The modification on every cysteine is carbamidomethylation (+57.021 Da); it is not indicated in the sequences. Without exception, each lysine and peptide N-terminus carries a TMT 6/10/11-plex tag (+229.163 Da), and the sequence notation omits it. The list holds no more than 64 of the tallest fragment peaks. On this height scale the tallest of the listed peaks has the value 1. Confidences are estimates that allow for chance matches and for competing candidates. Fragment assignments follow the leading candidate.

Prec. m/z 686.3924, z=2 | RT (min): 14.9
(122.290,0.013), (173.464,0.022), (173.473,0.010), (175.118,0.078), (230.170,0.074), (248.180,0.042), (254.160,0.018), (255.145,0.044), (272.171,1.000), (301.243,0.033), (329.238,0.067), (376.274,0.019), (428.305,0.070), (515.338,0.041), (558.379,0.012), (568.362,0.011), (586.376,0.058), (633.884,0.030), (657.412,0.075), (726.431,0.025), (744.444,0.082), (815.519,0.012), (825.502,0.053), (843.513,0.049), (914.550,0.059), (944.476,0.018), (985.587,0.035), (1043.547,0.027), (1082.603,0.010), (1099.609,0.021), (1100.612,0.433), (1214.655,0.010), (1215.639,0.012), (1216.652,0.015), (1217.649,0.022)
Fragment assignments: 175.12 [y1 +R], 272.17 [y2 +P], 944.48 [y10], 1043.55 [y11 +V], 329.24 [b1 +V], 428.31 [b2 +V], 515.34 [b3 +S], 586.38 [b4 +A], 657.41 [b5 +A], 744.44 [b6 +S], 843.51 [b7 +V], 914.55 [b8 +A], 985.59 [b9 +A], 1100.61 [b10 +D], 254.16 [y2-H2O], 255.15 [y2-NH3], 568.36 [b4-H2O], 726.43 [b6-H2O], 825.50 [b7-H2O], 1082.60 [b10-H2O], 301.24 [a1], 558.38 [a4], 815.52 [a7], 230.17 [whole tag]
Suggested sequence: VVSAASVAADPR
Est. probability: 0.99
Modifications: only the fixed ones
Formula: C56[13C]4H103N16[15N]O19
Mass error: -1.3 ppm
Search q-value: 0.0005
Source protein: Kynureninase (BNA5, G0S6V5)
Taxon: Chaetomium thermophilum
Neutral mass: 1370.770 Da
Order taken from the database: none

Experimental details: organism=Thermochaetoides thermophila. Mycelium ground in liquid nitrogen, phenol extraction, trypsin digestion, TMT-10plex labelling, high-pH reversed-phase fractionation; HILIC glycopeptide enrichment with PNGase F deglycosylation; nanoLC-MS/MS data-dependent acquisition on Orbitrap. Conditions of this sample: strain: CGMCC 3.17990; material: mycelium; medium: CCM medium; time: 3 days growth; temperature: 30, 50 and 55 °C mixed in one TMT set; fraction: 5. Proteins were proteolysed with trypsin. Run on Q Exactive Plus, fragmented with HCD.